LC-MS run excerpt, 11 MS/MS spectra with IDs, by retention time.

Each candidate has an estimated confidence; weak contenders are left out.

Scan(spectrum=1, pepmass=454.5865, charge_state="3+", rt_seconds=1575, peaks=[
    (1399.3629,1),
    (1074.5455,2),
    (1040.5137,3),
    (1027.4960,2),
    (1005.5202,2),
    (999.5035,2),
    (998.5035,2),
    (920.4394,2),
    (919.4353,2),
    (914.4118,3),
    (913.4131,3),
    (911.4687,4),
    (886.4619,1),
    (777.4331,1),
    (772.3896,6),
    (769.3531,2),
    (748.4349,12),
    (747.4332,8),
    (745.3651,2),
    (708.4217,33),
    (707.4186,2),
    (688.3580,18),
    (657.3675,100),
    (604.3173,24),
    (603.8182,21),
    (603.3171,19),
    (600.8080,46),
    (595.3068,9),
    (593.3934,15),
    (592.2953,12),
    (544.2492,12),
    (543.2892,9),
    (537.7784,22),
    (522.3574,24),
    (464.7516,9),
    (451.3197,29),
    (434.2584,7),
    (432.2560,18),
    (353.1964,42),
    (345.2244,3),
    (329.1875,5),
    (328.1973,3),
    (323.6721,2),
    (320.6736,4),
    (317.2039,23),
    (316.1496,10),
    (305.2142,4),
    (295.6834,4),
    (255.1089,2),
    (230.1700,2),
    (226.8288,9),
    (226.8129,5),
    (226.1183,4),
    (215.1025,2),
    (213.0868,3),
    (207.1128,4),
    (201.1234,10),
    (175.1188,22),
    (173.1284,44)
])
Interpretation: (tmtpro)-ERDPQSGIR - 0.99
Modifications: a TMTpro tag on the N-terminus
Calculated mass: 1360.7384 Da
Precursor error: -0.5 ppm
Observed mass: 1360.738 Da
Annotation:
175.12: y1
345.22: y3
432.26: y4
657.37: y6
329.19: y6++
772.39: y7
464.75: y8++
434.26: b1
295.68: b2++
353.20: b3++
1074.55: b7
537.78: b7++
328.20: y3-NH3
543.29: y5-NH3
320.67: y6-NH3++
911.47: y8-NH3
688.36: b3-NH3
213.09: int(DP)
226.12: int(PQ)
305.21: tag ion

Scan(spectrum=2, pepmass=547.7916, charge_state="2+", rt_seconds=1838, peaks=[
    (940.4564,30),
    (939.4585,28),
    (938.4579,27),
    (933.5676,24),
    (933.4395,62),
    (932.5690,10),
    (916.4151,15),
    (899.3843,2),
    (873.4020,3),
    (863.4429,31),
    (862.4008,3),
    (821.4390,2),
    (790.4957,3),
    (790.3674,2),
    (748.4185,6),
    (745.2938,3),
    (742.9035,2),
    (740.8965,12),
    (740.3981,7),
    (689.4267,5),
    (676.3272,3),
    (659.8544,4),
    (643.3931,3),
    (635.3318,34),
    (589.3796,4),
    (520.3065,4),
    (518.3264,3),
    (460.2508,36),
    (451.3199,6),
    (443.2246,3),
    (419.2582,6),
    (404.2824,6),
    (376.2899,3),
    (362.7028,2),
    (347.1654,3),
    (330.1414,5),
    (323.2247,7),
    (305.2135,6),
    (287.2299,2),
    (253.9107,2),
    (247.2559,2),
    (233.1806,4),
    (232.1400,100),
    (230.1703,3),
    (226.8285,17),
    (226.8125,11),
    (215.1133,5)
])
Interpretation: (tmtpro)-NTDLDGR - 0.95
Modifications: a TMTpro tag on the N-terminus
Calculated mass: 1093.5688 Da
Precursor error: -0.2 ppm
Observed mass: 1093.569 Da
Annotation:
232.14: y2
347.17: y3
460.25: y4
676.33: y6
419.26: b1
520.31: b2
635.33: b3
748.42: b4
863.44: b5
215.11: y2-NH3
330.14: y3-NH3
443.22: y4-NH3
305.21: tag ion

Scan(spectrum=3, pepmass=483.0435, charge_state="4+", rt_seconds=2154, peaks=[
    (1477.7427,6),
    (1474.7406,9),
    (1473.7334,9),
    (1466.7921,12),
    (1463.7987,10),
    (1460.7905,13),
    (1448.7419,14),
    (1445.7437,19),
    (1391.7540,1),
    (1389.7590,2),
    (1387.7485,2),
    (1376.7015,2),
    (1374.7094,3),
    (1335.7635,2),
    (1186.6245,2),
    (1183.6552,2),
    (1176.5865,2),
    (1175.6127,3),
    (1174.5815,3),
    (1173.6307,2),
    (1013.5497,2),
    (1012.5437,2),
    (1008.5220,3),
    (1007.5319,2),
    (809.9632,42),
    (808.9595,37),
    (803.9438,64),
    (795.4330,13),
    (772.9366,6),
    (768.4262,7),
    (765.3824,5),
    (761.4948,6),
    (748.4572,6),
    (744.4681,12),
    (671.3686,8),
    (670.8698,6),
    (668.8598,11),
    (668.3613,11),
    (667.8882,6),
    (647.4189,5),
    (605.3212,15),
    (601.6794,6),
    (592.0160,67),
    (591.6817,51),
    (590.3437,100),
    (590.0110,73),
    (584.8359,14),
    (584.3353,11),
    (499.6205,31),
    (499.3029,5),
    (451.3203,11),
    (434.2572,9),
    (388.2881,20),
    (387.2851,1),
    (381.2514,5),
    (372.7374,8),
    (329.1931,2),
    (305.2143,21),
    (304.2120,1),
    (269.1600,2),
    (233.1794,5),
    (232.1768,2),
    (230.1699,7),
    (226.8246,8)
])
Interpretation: (tmtpro)-EGGGMK(tmtpro)PGRK(tmtpro) - 0.90
Modifications: a TMTpro tag on the N-terminus, a TMTpro tag on K6 and a TMTpro tag on K10
Calculated mass: 1928.1447 Da
Precursor error: +0.1 ppm
Observed mass: 1928.145 Da
Annotation:
451.32: y1
304.21: y2++
761.49: y4
381.25: y4++
748.46: y9++
499.30: y9+++
434.26: b1
605.32: b4
584.84: b6++
647.42: y3-NH3
744.47: y4-NH3
372.74: y4-NH3++
305.21: tag ion

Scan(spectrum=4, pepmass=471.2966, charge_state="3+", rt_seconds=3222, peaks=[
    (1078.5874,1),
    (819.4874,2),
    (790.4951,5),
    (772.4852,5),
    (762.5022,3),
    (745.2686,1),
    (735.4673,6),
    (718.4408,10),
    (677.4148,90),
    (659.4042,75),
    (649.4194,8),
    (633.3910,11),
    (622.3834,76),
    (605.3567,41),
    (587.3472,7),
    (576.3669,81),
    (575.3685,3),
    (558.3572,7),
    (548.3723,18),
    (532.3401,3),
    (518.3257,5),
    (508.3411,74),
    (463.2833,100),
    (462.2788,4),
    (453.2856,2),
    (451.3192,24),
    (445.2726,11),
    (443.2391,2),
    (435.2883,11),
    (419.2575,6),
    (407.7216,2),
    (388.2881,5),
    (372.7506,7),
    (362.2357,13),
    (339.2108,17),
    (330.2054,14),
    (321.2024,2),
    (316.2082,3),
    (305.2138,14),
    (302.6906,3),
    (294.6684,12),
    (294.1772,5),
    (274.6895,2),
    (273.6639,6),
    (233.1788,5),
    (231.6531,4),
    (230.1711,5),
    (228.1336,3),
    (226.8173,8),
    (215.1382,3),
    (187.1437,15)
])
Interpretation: (tmtpro)-GTITINGK(tmtpro) - 0.99
Modifications: a TMTpro tag on the N-terminus and a TMTpro tag on K8
Calculated mass: 1410.8692 Da
Precursor error: -0.8 ppm
Observed mass: 1410.868 Da
Annotation:
451.32: y1
508.34: y2
622.38: y3
735.47: y4
362.24: b1
463.28: b2
576.37: b3
677.41: b4
790.50: b5
605.36: y3-NH3
718.44: y4-NH3
819.49: y5-NH3
445.27: b2-H2O
558.36: b3-H2O
659.40: b4-H2O
772.49: b5-H2O
435.29: a2
548.37: a3
649.42: a4
762.50: a5
187.14: int(TI-CO)
215.14: int(TI)
228.13: int(IN)
305.21: tag ion

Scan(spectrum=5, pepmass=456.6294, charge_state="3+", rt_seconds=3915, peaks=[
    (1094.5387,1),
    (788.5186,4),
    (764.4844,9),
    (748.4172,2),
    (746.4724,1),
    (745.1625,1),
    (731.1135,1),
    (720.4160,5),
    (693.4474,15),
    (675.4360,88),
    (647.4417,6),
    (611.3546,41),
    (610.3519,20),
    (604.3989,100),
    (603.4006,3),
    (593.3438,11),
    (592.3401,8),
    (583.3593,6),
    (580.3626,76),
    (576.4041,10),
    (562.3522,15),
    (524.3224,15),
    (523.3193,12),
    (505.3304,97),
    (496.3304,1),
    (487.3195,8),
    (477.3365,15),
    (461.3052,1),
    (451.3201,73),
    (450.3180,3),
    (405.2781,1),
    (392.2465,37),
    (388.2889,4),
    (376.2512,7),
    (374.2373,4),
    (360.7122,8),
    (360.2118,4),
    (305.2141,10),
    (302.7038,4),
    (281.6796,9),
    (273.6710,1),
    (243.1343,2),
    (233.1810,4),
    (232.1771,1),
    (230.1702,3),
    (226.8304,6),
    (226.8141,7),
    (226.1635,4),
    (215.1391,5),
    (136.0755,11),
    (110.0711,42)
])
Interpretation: (tmtpro)-SIVALEK(tmtpro) - 0.99
Modifications: a TMTpro tag on the N-terminus and a TMTpro tag on K7
Calculated mass: 1366.8681 Da
Precursor error: -1.3 ppm
Observed mass: 1366.866 Da
Annotation:
451.32: y1
226.16: y1++
580.36: y2
693.45: y3
764.48: y4
392.25: b1
505.33: b2
604.40: b3
675.44: b4
788.52: b5
562.35: y2-H2O
281.68: y2-H2O++
746.47: y4-H2O
487.32: b2-H2O
477.34: a2
576.40: a3
647.44: a4
215.14: int(LE-CO)
243.13: int(LE)
305.21: tag ion

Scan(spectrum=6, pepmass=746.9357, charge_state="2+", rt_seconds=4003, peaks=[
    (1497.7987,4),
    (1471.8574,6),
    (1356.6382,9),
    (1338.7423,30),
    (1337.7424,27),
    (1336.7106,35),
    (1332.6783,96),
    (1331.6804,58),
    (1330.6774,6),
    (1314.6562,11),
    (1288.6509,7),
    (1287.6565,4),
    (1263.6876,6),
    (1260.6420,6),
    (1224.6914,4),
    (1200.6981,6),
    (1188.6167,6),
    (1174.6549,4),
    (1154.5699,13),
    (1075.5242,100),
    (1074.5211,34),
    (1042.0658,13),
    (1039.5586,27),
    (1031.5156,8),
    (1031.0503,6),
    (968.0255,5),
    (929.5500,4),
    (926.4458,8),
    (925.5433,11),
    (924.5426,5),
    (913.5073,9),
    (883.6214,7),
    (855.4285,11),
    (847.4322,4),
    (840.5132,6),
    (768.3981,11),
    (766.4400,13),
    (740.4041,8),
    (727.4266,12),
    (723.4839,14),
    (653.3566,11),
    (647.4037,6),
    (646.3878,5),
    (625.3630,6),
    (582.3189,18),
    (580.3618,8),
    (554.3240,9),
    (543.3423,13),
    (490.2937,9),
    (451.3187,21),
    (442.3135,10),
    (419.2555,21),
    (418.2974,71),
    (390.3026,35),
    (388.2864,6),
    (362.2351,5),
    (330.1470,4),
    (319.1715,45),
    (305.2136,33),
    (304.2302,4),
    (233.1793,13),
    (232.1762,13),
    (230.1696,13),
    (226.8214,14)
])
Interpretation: (tmtpro)-GQYLFEK(tmtpro) - 0.90
Modifications: a TMTpro tag on the N-terminus and a TMTpro tag on K7
Calculated mass: 1491.8583 Da
Precursor error: -0.9 ppm
Observed mass: 1491.857 Da
Annotation:
451.32: y1
580.36: y2
727.43: y3
840.51: y4
362.24: b1
490.29: b2
653.36: b3
766.44: b4
913.51: b5
625.36: a3
305.21: tag ion

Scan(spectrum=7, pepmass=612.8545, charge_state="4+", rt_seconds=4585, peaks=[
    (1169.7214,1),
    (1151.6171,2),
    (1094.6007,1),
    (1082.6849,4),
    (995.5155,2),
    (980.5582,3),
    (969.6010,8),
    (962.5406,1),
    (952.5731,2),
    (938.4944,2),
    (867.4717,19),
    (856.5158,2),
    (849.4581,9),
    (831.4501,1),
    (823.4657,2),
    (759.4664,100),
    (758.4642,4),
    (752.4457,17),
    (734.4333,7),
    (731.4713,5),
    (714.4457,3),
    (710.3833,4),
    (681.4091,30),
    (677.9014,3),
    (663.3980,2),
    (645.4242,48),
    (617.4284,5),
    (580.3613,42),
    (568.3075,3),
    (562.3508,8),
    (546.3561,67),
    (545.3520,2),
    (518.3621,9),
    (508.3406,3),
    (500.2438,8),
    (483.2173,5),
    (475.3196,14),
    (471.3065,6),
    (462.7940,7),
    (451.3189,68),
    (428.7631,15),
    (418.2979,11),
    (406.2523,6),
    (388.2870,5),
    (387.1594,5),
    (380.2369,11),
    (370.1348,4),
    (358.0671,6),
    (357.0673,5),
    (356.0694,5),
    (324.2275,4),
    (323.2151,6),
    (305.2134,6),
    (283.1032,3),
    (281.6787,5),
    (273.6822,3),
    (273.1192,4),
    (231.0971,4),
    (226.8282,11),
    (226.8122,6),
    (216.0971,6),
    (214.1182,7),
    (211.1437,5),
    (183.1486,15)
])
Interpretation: (tmtpro)-IGAVNPILSQGNIDATEK(tmtpro) - 0.99
Modifications: a TMTpro tag on the N-terminus and a TMTpro tag on K18
Calculated mass: 2447.3881 Da
Precursor error: +0.3 ppm
Observed mass: 2447.389 Da
Annotation:
451.32: y1
580.36: y2
681.41: y3
752.45: y4
867.47: y5
980.56: y6
1094.60: y7
1151.62: y8
418.30: b1
475.32: b2
546.36: b3
645.42: b4
759.47: b5
856.52: b6
969.60: b7
1082.68: b8
1169.72: b9
562.35: y2-H2O
281.68: y2-H2O++
663.40: y3-H2O
734.43: y4-H2O
849.46: y5-H2O
962.54: y6-H2O
952.57: b7-NH3
518.36: a3
617.43: a4
731.47: a5
183.15: int(PI-CO)
211.14: int(PI)
214.12: int(VN)
216.10: int(SQ)
231.10: int(TE)
273.12: int(SQG)
324.23: int(PIL)
387.16: int(SQGN)
305.21: tag ion

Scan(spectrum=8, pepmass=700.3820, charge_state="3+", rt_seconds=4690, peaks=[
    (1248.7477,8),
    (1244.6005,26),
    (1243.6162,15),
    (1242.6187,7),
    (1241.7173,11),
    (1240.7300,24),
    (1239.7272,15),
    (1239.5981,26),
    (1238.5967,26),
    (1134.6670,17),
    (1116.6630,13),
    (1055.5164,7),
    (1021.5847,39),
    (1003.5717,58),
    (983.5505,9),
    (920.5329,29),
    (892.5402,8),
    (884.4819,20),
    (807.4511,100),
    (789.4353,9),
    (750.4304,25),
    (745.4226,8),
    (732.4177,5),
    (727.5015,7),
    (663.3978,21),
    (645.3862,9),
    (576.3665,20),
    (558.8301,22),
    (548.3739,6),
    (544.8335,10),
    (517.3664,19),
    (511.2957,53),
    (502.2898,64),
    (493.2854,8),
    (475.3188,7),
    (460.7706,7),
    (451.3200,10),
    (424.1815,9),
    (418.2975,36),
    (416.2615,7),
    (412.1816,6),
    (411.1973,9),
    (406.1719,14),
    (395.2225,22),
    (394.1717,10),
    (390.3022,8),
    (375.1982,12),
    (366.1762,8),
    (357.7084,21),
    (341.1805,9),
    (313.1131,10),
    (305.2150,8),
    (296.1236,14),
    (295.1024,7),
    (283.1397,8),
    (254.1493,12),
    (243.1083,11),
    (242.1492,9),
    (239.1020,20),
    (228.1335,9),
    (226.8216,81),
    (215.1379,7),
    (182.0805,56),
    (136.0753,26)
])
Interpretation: (tmtpro)-LGTSSGITIIQGGSVQGGY - 0.99
Modifications: a TMTpro tag on the N-terminus
Calculated mass: 2098.1231 Da
Precursor error: +0.5 ppm
Observed mass: 2098.124 Da
Annotation:
182.08: y1
239.10: y2
296.12: y3
424.18: y4
418.30: b1
475.32: b2
576.37: b3
663.40: b4
750.43: b5
807.45: b6
920.53: b7
1021.58: b8
1134.67: b9
406.17: y4-H2O
645.39: b4-H2O
732.42: b5-H2O
789.44: b6-H2O
1003.57: b8-H2O
1116.66: b9-H2O
390.30: a1
548.37: a3
892.54: a7
215.14: int(IT)
228.13: int(VQ)
242.15: int(IQ)
243.11: int(QGG)
136.08: Y immonium
305.22: tag ion

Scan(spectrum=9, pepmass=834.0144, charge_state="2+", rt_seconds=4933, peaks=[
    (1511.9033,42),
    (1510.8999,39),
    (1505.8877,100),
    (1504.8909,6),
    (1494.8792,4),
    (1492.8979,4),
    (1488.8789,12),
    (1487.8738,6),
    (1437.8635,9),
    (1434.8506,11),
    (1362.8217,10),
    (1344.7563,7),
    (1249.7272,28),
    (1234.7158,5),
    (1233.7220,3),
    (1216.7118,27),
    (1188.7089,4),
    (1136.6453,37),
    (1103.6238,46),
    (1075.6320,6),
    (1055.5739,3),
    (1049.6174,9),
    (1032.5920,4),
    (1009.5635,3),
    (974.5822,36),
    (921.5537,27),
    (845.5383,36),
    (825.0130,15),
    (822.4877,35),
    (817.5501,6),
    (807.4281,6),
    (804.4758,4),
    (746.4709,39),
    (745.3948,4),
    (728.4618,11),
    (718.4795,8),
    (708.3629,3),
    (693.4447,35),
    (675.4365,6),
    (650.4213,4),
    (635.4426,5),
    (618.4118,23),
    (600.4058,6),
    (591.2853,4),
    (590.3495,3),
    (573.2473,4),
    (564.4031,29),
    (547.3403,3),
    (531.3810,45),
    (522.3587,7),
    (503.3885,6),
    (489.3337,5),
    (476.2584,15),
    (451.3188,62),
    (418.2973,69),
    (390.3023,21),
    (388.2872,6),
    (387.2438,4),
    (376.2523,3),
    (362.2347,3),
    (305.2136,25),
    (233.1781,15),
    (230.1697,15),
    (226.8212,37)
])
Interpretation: (tmtpro)-LLSQVEELK(tmtpro) - 0.99
Modifications: a TMTpro tag on the N-terminus and a TMTpro tag on K9
Calculated mass: 1666.0162 Da
Precursor error: -1.2 ppm
Observed mass: 1666.014 Da
Annotation:
451.32: y1
564.40: y2
693.44: y3
822.49: y4
921.55: y5
1049.62: y6
1136.65: y7
1249.73: y8
418.30: b1
531.38: b2
618.41: b3
746.47: b4
845.54: b5
974.58: b6
1103.62: b7
1216.71: b8
675.44: y3-H2O
804.48: y4-H2O
1032.59: y6-NH3
600.41: b3-H2O
728.46: b4-H2O
390.30: a1
503.39: a2
718.48: a4
817.55: a5
1075.63: a7
1188.71: a8
825.01: prec-H2O++
305.21: tag ion

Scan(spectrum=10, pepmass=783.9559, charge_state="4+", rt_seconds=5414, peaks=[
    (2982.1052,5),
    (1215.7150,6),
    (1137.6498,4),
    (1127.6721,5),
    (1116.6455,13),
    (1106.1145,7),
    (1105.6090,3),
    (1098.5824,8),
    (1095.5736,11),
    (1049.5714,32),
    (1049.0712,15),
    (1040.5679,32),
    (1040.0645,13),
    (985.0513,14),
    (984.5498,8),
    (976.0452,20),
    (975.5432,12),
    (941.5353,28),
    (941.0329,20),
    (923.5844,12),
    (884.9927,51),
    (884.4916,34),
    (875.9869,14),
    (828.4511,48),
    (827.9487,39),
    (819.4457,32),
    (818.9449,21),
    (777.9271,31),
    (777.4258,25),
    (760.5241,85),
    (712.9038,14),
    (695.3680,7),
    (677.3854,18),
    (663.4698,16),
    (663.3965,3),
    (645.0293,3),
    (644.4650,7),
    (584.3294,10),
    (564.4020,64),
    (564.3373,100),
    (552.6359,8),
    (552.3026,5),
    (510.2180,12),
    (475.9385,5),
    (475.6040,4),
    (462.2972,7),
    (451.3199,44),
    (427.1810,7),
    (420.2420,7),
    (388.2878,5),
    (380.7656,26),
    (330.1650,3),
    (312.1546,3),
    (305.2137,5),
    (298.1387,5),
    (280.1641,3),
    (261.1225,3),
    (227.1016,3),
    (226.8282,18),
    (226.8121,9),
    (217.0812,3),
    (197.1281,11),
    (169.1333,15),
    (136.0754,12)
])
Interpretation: (tmtpro)-DFQK(tmtpro)PEAETLLSEIYPVLK(tmtpro) - 0.99
Modifications: a TMTpro tag on the N-terminus, a TMTpro tag on K4 and a TMTpro tag on K19
Calculated mass: 3131.7940 Da
Precursor error: +0.2 ppm
Observed mass: 3131.794 Da
Annotation:
451.32: y1
564.40: y2
663.47: y3
760.52: y4
380.77: y4++
923.58: y5
462.30: y5++
420.24: b1
695.37: b3
1127.67: b4
564.34: b4++
677.39: b6++
712.90: b7++
777.43: b8++
827.95: b9++
884.49: b10++
941.03: b11++
984.55: b12++
1049.07: b13++
1105.61: b14++
818.94: b9-H2O++
975.54: b12-H2O++
1040.06: b13-H2O++
169.13: int(PV-CO)
197.13: int(PV)
217.08: int(SE)
227.10: int(PE)
261.12: int(YP)
298.14: int(PEA)
312.15: int(LSE-H2O)
330.17: int(LSE)
427.18: int(PEAE)
136.08: Y immonium
305.21: tag ion
777.93: b8++ isotope
819.45: b9-H2O++ isotope
828.45: b9++ isotope
884.99: b10++ isotope
941.54: b11++ isotope
976.05: b12-H2O++ isotope
985.05: b12++ isotope
1040.57: b13-H2O++ isotope
1049.57: b13++ isotope
1106.11: b14++ isotope
Probable co-eluting peptide: (tmtpro)-ILLLDEDVPLSIEM(ox)K(tmtpro) (3+, m/z 784.79): b3 644.47, b7 1116.65, y7 1137.65, b8 1215.72

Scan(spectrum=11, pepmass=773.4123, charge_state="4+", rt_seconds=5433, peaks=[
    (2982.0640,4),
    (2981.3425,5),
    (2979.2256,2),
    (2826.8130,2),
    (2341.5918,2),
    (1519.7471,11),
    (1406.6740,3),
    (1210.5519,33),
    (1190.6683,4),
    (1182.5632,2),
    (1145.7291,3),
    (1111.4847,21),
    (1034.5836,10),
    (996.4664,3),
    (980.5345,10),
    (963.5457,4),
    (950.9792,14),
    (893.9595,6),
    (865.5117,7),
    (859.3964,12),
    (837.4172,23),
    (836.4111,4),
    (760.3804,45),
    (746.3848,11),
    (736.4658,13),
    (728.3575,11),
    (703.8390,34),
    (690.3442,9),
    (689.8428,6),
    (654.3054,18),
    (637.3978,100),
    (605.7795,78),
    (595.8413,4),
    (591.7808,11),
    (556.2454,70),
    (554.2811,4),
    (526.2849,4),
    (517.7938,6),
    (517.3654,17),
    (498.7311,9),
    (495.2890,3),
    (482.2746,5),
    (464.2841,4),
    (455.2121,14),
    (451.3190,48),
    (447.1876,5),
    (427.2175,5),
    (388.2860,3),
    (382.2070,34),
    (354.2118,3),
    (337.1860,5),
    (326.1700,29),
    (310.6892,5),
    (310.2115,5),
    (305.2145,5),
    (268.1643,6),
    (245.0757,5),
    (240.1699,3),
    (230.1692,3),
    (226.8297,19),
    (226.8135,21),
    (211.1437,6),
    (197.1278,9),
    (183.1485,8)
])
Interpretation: (tmtpro)-MYEMHDVPVLPGLNPLDEVWK(tmtpro) - 0.99
Modifications: a TMTpro tag on the N-terminus and a TMTpro tag on K21
Calculated mass: 3089.6215 Da
Precursor error: -0.5 ppm
Observed mass: 3089.620 Da
Annotation:
451.32: y1
637.40: y2
736.47: y3
865.51: y4
980.53: y5
1190.67: y7
595.84: y7++
728.36: b3
859.40: b4
996.47: b5
498.73: b5++
1111.48: b6
556.25: b6++
1210.55: b7
605.78: b7++
654.31: b8++
1406.67: b9
703.84: b9++
1519.75: b10
760.38: b10++
837.42: b12++
893.96: b13++
950.98: b14++
310.69: y2-NH3++
1182.56: a7
183.15: int(LP-CO)
197.13: int(VP)
211.14: int(LP)
245.08: int(DE)
268.16: int(LPG)
310.21: int(PVL)
326.17: int(PLD)
382.21: int(PGLN)
455.21: int(PLDE)
464.28: int(PVLPG)
554.28: int(PLDEV)
305.21: tag ion

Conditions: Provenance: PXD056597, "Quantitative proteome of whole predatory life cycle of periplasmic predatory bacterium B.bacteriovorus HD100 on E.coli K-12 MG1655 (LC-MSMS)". In terms of species, the sample is from Bdellovibrio bacteriovorus HD100. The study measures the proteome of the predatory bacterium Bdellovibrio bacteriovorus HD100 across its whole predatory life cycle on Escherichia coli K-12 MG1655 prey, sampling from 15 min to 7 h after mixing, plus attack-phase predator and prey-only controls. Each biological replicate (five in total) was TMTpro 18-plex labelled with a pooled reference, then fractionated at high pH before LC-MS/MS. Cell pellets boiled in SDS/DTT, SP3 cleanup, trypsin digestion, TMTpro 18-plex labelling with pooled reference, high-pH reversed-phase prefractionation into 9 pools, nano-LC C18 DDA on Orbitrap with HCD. Sample conditions: strain: HD100 and K-12 MG1655; material: cell pellet; genotype: wild type; medium: Ca/HEPES buffer. Proteins were digested with trypsin. The data come from Orbitrap Fusion Lumos.